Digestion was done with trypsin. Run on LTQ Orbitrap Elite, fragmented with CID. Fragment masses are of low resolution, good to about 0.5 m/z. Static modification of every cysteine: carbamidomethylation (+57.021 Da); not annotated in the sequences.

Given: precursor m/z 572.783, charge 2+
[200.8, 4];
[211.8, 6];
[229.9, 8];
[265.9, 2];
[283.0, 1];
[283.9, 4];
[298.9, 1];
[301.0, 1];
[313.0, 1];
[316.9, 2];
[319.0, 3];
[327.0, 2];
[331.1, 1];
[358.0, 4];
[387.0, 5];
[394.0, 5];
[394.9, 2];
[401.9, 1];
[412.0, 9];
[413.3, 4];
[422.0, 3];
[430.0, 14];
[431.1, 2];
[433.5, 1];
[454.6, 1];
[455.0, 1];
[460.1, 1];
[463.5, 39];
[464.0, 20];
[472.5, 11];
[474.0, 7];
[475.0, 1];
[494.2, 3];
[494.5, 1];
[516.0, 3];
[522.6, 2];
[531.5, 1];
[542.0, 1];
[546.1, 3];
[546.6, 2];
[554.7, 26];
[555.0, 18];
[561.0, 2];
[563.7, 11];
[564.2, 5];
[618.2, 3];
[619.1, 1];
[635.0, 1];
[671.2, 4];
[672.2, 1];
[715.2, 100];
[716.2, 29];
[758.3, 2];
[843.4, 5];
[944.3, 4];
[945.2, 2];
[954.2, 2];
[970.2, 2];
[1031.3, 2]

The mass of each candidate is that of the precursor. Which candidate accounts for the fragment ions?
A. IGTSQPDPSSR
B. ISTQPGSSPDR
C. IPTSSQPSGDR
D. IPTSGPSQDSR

Answer: B
b and y ions with a match: 5 for A, 17 for B, 5 for C and 3 for D.

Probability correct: 0.99
Annotation: 715.2 (y7) | 463.5 (y9-H2O++) | 716.2 (y7 isotope) | 430.0 (b4) | 563.7 (precursor-H2O++) | 472.5 (y9++) | 412.0 (b4-H2O) | 474.0 (y4) | 843.4 (y8) | 387.0 (y3) | 358.0 (y7++) | 944.3 (y9) | 200.8 (b2) | 283.9 (b3-H2O) | 671.2 (b7) | 422.0 (y8++) | 516.0 (y10++) | 618.2 (y6) | 970.2 (b10) | 758.3 (b8) | 945.2 (y9 isotope) | 431.1 (b4 isotope) | 619.1 (y6 isotope) | 475.0 (y4 isotope) | 672.2 (b7 isotope)